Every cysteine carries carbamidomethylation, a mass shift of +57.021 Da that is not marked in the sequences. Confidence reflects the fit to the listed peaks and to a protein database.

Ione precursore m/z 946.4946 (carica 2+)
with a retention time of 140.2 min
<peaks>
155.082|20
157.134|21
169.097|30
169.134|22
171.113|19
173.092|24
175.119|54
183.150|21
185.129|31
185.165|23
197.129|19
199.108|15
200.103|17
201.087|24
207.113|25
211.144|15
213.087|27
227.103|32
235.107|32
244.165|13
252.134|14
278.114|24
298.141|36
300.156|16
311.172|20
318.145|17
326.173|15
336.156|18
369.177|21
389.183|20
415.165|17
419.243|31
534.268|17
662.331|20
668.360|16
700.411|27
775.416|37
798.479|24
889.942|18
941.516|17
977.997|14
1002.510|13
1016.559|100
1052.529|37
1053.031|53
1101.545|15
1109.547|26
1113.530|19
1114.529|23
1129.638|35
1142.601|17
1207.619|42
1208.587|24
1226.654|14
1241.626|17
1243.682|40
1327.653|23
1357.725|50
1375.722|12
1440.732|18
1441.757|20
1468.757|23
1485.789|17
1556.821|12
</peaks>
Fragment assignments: 1016.559: y9, 175.119: y1, 1357.725: y12, 1243.682: y11, 775.416: y6, 1129.638: y10, 235.107: b2, 419.243: y3, 207.113: a2, 1468.757: y13-NH3, 662.331: y5, 389.183: b4-H2O, 336.156: b3, 1485.789: y13, 534.268: y4, 318.145: b3-H2O, 1226.654: y11-NH3, 1556.821: y14
Proposed peptide: YATAQNNLAGLLQDMLR - 90%
Modifications: none | Calculated mass: 1890.9622 Da | Precursor mass error: +6.6 ppm | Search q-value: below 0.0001 | Taxon: Ruegeria pomeroyi | Neutral mass: 1890.975 Da | Order not shown by the fragments: Y1-A2, A9-L11, M15-L16

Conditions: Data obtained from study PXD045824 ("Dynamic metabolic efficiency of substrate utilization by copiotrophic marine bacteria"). Species in the dataset: Alteromonas macleodii and Ruegeria pomeroyi DSS-3. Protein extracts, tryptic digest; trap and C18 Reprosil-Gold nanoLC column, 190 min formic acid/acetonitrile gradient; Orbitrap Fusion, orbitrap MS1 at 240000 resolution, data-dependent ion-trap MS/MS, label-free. Sample conditions: strain: DSS-3; material: cells; medium: glucose + acetate. The protease used was trypsin. Spectrometer: Orbitrap Fusion.